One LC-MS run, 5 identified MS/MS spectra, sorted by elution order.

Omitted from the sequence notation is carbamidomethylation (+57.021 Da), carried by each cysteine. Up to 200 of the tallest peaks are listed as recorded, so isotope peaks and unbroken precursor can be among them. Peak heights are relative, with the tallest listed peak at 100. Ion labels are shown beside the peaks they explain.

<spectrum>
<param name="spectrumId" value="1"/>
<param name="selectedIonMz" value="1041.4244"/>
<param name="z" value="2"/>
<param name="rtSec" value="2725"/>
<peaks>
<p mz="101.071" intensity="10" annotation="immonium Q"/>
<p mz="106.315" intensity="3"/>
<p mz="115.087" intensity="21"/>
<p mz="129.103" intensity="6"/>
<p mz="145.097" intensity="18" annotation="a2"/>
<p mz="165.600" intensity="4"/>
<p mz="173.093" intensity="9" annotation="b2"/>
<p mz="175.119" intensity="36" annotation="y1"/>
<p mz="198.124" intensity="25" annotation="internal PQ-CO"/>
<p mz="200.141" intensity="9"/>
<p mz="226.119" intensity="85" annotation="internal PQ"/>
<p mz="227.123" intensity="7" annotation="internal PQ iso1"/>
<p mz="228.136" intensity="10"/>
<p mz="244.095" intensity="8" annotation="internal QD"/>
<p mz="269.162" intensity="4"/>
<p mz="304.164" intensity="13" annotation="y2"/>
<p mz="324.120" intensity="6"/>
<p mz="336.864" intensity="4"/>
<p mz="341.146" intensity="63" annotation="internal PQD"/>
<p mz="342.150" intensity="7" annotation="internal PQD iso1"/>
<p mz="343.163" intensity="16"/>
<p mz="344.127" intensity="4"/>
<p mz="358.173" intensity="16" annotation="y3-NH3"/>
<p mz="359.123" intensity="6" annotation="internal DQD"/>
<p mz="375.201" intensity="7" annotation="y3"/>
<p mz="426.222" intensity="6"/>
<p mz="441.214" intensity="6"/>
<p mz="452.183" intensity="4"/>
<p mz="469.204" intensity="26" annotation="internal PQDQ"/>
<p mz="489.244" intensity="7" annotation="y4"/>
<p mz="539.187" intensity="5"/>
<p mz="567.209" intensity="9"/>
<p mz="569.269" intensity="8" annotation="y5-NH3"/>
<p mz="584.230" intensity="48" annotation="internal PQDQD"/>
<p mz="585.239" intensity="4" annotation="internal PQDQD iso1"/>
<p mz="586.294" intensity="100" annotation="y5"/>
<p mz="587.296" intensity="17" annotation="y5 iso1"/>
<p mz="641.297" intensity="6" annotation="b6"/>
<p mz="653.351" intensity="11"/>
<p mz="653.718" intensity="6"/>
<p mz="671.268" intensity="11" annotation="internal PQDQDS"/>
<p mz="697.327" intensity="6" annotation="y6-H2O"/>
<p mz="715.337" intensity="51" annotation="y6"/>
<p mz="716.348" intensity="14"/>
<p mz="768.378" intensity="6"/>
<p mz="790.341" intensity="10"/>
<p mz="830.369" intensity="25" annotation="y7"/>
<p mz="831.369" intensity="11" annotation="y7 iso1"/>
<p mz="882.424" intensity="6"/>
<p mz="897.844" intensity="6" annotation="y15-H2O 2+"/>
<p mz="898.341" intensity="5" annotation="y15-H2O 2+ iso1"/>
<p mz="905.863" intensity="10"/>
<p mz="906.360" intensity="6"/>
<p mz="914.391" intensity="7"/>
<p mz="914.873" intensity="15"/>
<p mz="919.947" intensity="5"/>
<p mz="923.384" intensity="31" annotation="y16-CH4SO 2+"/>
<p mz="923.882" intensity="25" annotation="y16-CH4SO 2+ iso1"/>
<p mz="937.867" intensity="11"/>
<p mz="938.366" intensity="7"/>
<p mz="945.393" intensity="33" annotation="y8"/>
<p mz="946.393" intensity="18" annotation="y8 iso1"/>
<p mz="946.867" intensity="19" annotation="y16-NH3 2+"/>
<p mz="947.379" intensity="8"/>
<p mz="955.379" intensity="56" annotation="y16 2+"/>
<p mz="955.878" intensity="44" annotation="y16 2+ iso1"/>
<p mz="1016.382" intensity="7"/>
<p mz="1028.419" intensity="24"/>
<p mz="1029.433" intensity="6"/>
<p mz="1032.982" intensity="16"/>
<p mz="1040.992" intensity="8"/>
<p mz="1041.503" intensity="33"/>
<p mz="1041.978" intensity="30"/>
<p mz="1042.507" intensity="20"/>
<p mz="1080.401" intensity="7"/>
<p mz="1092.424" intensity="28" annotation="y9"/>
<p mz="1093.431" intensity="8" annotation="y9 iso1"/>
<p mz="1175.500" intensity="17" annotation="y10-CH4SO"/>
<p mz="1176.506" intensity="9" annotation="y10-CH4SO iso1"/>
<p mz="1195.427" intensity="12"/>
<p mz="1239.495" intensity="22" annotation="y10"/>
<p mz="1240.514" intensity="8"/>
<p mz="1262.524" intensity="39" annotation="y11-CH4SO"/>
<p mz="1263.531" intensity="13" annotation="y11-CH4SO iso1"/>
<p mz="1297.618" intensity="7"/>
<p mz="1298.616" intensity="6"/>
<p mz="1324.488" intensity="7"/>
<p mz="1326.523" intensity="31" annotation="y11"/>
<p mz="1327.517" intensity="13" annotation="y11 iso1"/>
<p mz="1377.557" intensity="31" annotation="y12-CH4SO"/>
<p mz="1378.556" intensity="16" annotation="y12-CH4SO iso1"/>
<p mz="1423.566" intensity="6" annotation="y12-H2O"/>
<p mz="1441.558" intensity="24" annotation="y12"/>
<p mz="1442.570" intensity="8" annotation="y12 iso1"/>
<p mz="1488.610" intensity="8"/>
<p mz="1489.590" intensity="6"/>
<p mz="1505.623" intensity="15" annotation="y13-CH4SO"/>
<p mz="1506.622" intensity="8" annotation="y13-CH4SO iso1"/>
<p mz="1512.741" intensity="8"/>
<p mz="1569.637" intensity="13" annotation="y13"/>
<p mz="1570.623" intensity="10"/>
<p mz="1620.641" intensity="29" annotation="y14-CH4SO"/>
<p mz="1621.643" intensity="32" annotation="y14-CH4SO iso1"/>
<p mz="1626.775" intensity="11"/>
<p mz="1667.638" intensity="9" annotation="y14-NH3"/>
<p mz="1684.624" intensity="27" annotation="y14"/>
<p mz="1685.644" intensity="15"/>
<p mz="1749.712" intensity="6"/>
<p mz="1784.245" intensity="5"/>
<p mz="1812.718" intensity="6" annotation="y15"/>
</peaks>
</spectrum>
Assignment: TAPQDQDSFM[Oxidation]DDEPNAER
Match probability: 0.99

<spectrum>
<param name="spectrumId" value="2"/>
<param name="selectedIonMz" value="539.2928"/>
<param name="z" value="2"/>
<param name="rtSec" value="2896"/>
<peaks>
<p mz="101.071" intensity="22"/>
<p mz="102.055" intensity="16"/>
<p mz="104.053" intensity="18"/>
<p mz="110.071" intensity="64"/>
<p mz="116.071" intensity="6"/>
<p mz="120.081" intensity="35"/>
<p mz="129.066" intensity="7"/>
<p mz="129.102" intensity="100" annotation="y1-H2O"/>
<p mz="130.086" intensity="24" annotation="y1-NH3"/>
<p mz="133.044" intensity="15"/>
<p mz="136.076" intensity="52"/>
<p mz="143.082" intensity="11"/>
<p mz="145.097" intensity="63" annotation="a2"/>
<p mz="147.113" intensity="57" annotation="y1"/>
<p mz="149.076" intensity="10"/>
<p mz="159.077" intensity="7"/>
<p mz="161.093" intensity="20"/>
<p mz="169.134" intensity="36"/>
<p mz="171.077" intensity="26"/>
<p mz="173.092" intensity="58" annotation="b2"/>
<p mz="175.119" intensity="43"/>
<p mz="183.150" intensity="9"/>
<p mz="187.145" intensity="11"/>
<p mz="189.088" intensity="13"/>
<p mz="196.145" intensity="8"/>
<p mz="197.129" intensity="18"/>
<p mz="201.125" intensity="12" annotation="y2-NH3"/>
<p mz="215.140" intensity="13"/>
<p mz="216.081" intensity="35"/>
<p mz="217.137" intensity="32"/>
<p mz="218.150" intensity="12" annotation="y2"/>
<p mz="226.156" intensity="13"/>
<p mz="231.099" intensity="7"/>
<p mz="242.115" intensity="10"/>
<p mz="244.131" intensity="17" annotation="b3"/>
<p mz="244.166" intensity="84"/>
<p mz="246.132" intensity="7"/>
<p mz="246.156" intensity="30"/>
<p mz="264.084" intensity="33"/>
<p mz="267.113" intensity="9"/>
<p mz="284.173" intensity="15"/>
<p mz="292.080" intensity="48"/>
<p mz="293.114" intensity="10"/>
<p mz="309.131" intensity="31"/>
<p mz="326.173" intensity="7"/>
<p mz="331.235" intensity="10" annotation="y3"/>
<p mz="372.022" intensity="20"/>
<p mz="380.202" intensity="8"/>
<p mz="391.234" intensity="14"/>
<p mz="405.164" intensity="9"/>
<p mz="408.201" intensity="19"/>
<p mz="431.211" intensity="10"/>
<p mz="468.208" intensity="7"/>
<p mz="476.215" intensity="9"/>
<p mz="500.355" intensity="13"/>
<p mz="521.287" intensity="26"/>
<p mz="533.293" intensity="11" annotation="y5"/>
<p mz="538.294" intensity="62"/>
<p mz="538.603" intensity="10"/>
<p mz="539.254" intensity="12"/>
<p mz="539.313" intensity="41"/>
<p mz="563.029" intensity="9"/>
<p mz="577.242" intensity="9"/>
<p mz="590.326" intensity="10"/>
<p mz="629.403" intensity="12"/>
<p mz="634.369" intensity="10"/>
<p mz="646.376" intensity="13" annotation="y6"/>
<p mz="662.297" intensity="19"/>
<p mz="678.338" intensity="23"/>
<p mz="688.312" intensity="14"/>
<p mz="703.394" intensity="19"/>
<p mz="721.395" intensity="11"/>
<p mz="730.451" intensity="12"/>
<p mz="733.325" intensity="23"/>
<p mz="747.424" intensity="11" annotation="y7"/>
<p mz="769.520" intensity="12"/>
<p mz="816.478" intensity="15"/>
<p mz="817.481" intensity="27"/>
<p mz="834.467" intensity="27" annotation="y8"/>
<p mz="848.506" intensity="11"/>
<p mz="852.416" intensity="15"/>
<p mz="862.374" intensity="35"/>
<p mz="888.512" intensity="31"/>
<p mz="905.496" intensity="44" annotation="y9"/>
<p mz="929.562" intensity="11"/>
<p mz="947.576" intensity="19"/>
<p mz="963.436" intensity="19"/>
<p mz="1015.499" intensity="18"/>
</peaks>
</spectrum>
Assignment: TAASTLSDIAK
Match probability: 0.99

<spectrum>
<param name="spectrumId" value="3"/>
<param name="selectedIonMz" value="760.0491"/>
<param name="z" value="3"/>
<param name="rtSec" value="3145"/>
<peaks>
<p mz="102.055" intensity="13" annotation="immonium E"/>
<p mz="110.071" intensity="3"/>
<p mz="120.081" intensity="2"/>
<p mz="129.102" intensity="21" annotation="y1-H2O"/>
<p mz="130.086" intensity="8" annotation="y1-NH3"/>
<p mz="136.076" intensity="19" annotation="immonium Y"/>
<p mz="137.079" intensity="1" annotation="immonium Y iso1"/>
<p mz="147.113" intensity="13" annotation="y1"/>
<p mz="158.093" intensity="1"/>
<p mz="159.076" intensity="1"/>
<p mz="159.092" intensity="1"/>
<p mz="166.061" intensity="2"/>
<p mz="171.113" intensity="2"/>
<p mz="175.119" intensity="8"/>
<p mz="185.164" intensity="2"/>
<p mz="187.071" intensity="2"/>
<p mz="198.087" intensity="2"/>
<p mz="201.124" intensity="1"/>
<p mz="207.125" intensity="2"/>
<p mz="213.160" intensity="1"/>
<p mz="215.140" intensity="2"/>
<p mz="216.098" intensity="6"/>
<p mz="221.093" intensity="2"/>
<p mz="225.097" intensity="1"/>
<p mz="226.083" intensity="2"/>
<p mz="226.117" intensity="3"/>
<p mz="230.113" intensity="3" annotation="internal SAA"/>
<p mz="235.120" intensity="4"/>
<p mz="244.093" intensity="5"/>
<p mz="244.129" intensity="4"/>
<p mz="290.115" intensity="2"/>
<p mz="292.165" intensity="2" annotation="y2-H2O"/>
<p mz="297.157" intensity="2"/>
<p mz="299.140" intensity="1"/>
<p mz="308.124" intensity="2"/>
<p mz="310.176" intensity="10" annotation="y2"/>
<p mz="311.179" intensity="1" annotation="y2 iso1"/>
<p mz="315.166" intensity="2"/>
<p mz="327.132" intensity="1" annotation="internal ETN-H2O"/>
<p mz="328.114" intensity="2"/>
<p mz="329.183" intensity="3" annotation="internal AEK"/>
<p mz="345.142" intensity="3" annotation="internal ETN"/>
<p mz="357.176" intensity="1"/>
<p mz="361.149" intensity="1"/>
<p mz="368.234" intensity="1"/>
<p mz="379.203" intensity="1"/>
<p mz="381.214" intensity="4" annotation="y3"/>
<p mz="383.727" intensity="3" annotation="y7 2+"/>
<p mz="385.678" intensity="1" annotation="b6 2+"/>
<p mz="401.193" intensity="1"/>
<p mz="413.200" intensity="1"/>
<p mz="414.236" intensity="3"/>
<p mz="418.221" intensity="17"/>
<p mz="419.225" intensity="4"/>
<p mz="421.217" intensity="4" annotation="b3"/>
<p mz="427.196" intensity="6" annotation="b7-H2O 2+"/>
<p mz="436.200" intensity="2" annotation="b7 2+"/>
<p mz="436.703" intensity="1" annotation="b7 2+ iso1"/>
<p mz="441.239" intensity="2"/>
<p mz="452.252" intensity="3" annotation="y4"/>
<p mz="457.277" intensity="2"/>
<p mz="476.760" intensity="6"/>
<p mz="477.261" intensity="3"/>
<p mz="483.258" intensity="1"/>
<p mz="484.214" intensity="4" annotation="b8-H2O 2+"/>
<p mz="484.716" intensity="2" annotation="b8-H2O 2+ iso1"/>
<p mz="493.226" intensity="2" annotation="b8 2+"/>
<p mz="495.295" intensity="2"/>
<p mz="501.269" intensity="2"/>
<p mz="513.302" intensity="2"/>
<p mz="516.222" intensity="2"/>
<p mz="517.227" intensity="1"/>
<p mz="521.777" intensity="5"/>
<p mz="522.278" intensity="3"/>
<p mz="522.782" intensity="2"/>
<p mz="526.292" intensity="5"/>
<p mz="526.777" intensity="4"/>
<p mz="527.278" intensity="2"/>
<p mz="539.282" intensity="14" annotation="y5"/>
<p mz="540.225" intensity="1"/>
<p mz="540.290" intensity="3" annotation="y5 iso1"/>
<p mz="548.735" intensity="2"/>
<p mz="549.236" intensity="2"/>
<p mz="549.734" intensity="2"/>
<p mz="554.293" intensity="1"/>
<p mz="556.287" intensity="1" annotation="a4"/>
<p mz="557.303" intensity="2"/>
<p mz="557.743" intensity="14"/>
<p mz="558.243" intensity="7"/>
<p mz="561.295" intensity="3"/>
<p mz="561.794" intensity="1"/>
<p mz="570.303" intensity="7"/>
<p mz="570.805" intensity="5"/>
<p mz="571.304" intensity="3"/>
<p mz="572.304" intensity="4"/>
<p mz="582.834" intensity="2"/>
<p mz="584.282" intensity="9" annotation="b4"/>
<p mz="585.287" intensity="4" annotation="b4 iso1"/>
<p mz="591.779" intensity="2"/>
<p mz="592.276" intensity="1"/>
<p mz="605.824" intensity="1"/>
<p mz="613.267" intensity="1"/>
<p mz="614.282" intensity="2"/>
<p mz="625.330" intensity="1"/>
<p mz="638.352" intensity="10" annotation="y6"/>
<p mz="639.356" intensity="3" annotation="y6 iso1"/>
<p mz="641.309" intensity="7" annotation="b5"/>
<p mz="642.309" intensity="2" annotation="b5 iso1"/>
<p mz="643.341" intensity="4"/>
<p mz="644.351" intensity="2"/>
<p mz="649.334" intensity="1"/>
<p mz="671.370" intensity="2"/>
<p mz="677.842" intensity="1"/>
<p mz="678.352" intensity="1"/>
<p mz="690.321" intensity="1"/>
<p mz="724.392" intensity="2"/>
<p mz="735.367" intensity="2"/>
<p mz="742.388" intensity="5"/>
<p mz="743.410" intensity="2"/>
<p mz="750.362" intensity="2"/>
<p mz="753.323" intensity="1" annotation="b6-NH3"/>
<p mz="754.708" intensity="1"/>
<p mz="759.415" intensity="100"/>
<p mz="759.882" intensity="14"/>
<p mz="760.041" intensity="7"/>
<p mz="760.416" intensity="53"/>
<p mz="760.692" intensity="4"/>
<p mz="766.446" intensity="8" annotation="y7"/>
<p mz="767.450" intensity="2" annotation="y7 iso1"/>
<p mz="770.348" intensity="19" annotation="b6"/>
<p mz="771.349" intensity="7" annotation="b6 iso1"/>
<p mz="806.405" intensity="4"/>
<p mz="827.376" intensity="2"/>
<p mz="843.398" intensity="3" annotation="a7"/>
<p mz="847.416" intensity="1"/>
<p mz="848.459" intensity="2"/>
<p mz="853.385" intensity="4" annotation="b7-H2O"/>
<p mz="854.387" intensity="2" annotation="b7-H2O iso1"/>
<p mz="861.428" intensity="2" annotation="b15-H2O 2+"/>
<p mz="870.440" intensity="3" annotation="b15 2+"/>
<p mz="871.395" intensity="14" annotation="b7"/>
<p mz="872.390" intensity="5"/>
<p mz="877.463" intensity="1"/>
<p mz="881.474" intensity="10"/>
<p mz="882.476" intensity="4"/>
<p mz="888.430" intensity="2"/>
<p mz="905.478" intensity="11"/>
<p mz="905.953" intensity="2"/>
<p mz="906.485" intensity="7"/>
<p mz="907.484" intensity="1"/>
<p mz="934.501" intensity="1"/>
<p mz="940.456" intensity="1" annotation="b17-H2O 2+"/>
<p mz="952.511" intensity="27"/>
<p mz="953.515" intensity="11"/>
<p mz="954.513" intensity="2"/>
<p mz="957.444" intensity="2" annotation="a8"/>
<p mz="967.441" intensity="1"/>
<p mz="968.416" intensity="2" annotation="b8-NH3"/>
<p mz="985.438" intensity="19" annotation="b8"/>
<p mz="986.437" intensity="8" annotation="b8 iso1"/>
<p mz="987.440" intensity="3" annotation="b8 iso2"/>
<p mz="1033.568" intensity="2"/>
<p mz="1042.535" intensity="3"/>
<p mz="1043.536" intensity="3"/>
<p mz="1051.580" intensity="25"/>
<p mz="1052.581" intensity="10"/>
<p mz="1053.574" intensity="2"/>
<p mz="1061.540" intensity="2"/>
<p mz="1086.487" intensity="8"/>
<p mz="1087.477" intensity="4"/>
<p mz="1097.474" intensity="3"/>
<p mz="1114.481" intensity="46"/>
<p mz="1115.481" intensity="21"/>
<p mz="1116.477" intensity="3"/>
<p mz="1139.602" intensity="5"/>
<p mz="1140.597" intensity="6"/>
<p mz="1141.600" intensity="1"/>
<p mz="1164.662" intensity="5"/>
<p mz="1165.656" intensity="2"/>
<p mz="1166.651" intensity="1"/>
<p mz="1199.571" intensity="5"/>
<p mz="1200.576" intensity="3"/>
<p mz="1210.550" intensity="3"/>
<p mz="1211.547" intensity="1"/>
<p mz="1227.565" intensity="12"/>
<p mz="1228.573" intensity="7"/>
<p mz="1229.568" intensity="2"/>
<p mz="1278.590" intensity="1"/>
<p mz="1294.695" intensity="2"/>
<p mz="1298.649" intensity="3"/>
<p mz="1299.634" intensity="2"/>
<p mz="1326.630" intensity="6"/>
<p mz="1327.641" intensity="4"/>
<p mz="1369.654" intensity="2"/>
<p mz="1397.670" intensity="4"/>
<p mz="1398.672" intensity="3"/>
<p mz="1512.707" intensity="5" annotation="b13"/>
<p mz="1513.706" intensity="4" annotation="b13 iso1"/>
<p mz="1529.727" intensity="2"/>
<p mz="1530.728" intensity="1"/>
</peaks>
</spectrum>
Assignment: RTYYGETNDIVAEKVSAAYK
Match probability: 0.99

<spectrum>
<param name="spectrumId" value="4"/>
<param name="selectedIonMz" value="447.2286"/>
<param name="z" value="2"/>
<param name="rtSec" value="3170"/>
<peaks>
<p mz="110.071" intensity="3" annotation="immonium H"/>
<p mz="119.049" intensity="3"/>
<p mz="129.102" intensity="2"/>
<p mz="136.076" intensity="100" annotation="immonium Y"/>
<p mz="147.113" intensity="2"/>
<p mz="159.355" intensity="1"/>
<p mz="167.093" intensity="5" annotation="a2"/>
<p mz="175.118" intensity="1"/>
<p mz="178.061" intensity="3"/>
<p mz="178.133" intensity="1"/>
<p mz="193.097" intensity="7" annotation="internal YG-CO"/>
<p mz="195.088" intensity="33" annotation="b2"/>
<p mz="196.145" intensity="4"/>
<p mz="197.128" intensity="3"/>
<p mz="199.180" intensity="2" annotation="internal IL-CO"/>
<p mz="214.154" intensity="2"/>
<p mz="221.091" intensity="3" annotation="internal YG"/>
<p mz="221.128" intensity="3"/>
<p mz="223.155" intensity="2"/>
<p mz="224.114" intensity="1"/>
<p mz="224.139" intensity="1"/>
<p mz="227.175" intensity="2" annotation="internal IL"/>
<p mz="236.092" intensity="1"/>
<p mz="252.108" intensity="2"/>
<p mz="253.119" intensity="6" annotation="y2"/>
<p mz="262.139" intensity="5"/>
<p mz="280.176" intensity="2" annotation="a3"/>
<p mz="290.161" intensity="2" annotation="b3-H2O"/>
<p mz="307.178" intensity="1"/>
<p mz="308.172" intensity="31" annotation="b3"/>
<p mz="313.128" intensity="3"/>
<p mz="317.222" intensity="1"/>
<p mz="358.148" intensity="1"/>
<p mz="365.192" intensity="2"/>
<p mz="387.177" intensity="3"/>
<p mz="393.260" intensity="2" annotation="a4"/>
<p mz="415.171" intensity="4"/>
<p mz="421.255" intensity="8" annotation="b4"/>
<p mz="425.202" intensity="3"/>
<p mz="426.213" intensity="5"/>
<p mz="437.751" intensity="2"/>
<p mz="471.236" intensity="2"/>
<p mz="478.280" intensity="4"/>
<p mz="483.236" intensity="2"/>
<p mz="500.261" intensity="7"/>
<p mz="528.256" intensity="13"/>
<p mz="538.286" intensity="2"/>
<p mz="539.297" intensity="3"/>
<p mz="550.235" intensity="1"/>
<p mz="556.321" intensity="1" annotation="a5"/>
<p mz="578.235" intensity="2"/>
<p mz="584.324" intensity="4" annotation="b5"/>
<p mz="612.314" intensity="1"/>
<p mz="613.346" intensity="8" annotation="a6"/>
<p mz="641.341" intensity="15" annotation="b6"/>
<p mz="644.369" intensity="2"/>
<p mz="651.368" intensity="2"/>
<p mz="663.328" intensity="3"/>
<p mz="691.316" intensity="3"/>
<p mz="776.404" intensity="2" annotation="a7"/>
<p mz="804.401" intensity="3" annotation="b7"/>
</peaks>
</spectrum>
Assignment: GHILYGYA
Match probability: 0.98

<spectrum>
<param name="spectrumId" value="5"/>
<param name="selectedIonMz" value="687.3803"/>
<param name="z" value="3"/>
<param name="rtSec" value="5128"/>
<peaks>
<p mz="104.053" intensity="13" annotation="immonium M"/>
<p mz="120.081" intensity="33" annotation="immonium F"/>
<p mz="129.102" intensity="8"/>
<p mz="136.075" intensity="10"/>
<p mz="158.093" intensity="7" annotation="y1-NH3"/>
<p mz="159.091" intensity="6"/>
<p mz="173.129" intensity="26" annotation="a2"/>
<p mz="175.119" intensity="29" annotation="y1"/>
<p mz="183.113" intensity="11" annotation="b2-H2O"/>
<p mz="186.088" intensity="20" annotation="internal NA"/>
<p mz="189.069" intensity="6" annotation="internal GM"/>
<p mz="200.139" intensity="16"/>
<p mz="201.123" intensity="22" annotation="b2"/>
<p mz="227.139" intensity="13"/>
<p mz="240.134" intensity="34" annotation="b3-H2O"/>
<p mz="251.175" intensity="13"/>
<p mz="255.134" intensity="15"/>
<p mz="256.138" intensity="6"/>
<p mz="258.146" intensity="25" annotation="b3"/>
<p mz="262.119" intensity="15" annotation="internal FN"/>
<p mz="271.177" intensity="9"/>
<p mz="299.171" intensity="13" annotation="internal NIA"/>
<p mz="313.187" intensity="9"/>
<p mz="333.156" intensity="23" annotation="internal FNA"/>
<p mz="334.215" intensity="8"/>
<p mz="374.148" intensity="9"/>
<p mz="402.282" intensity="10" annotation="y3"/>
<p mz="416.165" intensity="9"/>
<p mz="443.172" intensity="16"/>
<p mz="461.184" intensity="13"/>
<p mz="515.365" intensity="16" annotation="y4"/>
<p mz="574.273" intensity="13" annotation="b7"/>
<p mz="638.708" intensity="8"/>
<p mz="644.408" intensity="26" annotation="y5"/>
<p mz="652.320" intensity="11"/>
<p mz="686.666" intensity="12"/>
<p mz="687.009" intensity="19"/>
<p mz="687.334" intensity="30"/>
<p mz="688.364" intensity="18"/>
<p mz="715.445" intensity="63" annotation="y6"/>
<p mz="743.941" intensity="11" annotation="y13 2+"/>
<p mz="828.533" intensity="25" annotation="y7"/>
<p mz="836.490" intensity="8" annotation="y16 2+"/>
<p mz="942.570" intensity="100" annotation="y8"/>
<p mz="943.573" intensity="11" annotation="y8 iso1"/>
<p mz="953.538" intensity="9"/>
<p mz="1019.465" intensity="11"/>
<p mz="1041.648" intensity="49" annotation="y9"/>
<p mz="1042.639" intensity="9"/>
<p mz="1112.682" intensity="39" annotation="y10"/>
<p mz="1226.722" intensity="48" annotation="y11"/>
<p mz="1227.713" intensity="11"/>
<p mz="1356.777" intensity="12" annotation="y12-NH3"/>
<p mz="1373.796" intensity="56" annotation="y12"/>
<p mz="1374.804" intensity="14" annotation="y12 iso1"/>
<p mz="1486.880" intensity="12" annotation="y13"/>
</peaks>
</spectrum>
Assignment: ISGMGGAIFNAVNIAEIVKR
Match probability: 0.99

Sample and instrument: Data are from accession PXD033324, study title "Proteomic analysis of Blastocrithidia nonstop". The sample: organism: Blastocrithidia nonstop; strain: p57; material: cells; extract: tryptic peptides (FASP). The digest was prepared with trypsin. Acquisition details: instrument LTQ Orbitrap Elite, fragmentation HCD.